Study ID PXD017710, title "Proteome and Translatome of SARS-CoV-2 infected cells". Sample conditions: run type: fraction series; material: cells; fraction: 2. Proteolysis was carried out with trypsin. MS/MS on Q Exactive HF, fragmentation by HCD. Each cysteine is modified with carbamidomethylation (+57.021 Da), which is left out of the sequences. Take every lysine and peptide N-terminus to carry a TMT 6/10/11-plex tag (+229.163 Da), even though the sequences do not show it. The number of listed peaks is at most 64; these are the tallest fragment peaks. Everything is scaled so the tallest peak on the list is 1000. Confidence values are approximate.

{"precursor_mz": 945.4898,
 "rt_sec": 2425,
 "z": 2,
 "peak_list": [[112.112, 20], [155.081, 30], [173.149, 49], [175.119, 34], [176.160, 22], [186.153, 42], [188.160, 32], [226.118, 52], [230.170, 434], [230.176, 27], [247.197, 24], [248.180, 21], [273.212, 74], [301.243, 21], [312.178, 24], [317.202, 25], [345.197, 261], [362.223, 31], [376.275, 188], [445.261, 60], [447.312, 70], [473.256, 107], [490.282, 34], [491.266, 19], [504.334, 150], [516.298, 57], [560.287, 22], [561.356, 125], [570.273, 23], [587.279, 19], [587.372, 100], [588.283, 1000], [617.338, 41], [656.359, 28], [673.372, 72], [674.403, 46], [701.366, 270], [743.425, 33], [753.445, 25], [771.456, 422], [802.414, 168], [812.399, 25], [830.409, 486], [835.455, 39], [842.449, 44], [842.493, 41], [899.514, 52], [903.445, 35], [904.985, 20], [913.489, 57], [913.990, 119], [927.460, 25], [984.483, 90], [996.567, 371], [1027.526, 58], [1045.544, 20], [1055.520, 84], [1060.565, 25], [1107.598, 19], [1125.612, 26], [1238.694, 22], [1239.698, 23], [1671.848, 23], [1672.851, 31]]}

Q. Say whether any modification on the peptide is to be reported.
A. Yep: oxidation on M11.

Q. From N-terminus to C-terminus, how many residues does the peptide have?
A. 14 residues.

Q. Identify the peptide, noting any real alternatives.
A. {"DQDLEPGAPSM(ox)GAK": "confident, 99%"}

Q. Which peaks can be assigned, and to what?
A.
ion	m/z
int(PG)	155.081
int(PGA)	226.118
intact tag	230.170
a1	317.202
b1	345.197
y1	376.275
a2	445.261
y2	447.312
b2	473.256
y3	504.334
a3	560.287
b3-H2O	570.273
y4-CH4SO	587.372
b3	588.283
a4	673.372
y5-CH4SO	674.403
b4	701.366
y6-CH4SO	771.456
a5	802.414
b5-H2O	812.399
b5	830.409
y6	835.455
y7-CH4SO	842.493
y8-CH4SO	899.514
parent-CH4SO²⁺	913.489
parent-CH4SO²⁺ 13C	913.990
b6	927.460
b7	984.483
y9-CH4SO	996.567
a8	1027.526
b8	1055.520
y9	1060.565
y10-CH4SO	1125.612
y11-CH4SO	1238.694
y11-CH4SO 13C	1239.698

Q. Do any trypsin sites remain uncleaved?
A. No.

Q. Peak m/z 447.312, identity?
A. Ion: y2. m/z: 447.312. Corresponds to the last 2 residues (AK), charge 1+.